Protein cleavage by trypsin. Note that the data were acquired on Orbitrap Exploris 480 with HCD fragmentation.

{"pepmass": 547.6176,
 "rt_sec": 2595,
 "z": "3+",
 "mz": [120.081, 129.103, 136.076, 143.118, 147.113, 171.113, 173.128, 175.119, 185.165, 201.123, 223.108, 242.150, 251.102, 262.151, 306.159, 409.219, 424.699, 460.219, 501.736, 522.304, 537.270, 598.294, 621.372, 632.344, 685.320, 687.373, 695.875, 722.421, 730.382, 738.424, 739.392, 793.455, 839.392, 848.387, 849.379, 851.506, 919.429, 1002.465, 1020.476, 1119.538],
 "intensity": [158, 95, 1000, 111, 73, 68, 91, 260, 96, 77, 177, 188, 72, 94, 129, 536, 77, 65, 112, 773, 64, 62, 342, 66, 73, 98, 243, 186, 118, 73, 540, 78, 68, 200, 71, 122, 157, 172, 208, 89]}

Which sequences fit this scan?
YSQRPTDATVIFSR (prob. 99%)

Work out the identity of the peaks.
{"y1": 175.119, "y2": 262.151, "y3": 409.219, "y4": 522.304, "y5": 621.372, "y6": 722.421, "y7": 793.455, "y12++": 695.875, "y13++": 739.392, "b2": 251.102, "b7": 848.387, "b7++": 424.699, "b8": 919.429, "b8++": 460.219, "b9": 1020.476, "b10": 1119.538, "y13-H2O++": 730.382, "b9-H2O": 1002.465, "b9-H2O++": 501.736, "a2": 223.108, "int TV-CO": 173.128, "int TV": 201.123, "imm(F)": 120.081, "imm(Y)": 136.076}

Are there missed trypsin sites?
None.

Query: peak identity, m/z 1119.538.
The ion observed at m/z 1119.538 is b10. It represents the first 10 residues (YSQRPTDATV), charge 1+.

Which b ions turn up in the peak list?
b2, b7, b8, b9 and b10.

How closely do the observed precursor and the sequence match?
The error is -0.5 ppm relative to the theoretical m/z of 547.6179.